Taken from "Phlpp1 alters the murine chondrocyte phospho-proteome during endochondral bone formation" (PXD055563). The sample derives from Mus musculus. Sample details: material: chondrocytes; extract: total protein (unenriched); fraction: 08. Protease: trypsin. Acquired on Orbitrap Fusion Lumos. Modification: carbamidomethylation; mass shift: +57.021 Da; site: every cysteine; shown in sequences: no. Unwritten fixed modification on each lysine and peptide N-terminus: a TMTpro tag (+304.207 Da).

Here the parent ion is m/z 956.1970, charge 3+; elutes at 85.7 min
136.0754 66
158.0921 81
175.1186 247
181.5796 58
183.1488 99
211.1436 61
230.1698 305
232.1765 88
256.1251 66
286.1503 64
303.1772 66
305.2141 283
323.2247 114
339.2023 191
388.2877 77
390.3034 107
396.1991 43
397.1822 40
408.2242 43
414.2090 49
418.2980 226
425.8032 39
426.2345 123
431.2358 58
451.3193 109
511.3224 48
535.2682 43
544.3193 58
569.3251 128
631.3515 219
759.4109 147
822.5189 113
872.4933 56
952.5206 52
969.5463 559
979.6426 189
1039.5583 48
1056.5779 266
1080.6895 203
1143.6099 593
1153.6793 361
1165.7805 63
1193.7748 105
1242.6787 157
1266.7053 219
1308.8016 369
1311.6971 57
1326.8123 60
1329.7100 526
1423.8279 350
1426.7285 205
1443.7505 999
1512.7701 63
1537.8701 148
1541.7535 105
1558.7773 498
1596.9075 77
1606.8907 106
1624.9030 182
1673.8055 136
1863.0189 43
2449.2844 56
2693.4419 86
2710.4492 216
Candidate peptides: {"LKETIDN[+0.9840]NSVSSPLQSLQQR": 0.95}
PTMs: deamidation on N7 | Theoretical neutral mass: 2865.5693 Da | Error: -0.0 ppm | Taxon: Mus musculus | Neutral mass: 2865.569 Da
Peak annotations:
y13	1443.7505
y10	1143.6099
y8	969.5463
y12	1329.7100
y14	1558.7773
b6	1308.8016
b7	1423.8279
whole tag	305.2141
y9	1056.5779
y1	175.1186
b1	418.2980
y5	631.3515
y13-NH3	1426.7285
b4	1080.6895
internal-PLQ	339.2023
b3	979.6426
b9	1624.9030
y11	1242.6787
b8	1537.8701
y6	759.4109
y15	1673.8055
internal-SPLQ	426.2345
a1	390.3034
b9-H2O	1606.8907
y14-NH3	1541.7535
b5	1193.7748
internal-PL-CO	183.1488
y1-NH3	158.0921
a9	1596.9075
y2	303.1772
y2-NH3	286.1503
a5	1165.7805
internal-PL	211.1436
y3	431.2358
y4	544.3193
y12-H2O	1311.6971
y7	872.4933
y19	2449.2844
y8-NH3	952.5206
y3-NH3	414.2090
y9-NH3	1039.5583
b2^2	425.8032